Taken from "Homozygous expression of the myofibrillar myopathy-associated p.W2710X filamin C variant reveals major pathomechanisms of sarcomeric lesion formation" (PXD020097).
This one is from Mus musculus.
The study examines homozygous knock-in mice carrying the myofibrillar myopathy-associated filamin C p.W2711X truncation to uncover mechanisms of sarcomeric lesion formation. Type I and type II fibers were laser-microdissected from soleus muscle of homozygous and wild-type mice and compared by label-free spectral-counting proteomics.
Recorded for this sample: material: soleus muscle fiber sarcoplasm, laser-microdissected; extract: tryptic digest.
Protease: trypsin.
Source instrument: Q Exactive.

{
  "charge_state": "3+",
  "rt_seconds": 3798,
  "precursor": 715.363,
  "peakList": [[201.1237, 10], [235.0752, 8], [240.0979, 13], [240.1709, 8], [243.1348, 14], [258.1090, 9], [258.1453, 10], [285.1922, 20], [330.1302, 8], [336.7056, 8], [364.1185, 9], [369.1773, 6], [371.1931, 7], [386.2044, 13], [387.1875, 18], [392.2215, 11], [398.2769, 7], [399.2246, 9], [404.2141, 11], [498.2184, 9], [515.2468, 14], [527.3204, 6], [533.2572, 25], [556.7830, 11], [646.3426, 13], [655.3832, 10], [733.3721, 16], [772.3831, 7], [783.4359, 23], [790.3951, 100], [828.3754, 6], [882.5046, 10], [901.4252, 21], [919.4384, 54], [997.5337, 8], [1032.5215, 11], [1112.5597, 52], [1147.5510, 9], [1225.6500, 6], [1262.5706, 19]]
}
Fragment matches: 404.2141 -> y3 +QEK, 533.2572 -> y4 +E, 646.3426 -> y5 +L, 733.3721 -> y6 +S, 790.3951 -> y7 +G, 919.4384 -> y8 +E, 1032.5215 -> y9 +L, 1147.5510 -> y10 +D, 1262.5706 -> y11 +D, 285.1922 -> b2 +[Carbamyl]-IK, 398.2769 -> b3 +L, 527.3204 -> b4 +E, 655.3832 -> b5 +Q, 783.4359 -> b6 +Q, 392.2215 -> b6^2, 882.5046 -> b7 +V, 997.5337 -> b8 +D, 1112.5597 -> b9 +D, 556.7830 -> b9^2, 1225.6500 -> b10 +L, 258.1453 -> y2-18, 386.2044 -> y3-18, 387.1875 -> y3-17, 515.2468 -> y4-18, 772.3831 -> y7-18, 901.4252 -> y8-18, 201.1237 -> int. SL, 240.0979 -> int. EQ-18, 243.1348 -> int. LE, 258.1090 -> int. EQ, 330.1302 -> int. VDD, 371.1931 -> int. LEQ
Peptide candidates:
- [Carbamyl]-IKLEQQVDDLEGSLEQEK - probable, 85%
Explained intensity: 90%
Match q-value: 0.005
Neutral mass: 2143.067 Da